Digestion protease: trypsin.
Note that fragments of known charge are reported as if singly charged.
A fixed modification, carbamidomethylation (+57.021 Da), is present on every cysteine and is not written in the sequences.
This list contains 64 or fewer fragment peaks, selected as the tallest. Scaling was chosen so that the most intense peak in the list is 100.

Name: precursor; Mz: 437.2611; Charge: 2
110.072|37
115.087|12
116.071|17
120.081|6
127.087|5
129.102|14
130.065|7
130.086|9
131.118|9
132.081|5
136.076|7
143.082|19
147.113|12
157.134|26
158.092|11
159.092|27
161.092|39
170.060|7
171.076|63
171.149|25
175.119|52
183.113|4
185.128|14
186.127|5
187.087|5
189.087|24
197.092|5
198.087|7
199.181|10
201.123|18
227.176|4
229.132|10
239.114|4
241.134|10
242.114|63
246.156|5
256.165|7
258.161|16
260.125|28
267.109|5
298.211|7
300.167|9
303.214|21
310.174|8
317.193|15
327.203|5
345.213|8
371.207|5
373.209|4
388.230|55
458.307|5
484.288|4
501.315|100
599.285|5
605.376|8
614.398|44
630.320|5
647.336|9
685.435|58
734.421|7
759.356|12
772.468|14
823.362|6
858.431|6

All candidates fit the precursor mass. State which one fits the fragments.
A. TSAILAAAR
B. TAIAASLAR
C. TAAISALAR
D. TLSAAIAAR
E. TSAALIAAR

Answer: A, TSAILAAAR. The number of matched b and y ions is 11 for A, 3 for B, 3 for C, 6 for D and 8 for E.

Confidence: confident, 99%
Annotation:
- 115.09: internal AA-28
- 143.08: internal AA
- 157.13: internal AI-28
- 158.09: y1-17
- 161.09: a2
- 171.08: b2-18
- 175.12: y1
- 185.13: internal AI
- 189.09: b2
- 199.18: internal IL-28
- 227.18: internal IL
- 229.13: y2-17
- 242.11: b3-18
- 246.16: y2
- 256.17: internal LAA
- 260.13: b3
- 298.21: internal AIL
- 300.17: y3-17
- 317.19: y3
- 327.20: internal LAAA
- 345.21: a4
- 371.21: y4-17
- 373.21: b4
- 388.23: y4
- 484.29: y5-17
- 501.32: y5
- 614.40: y6
- 685.44: y7
- 772.47: y8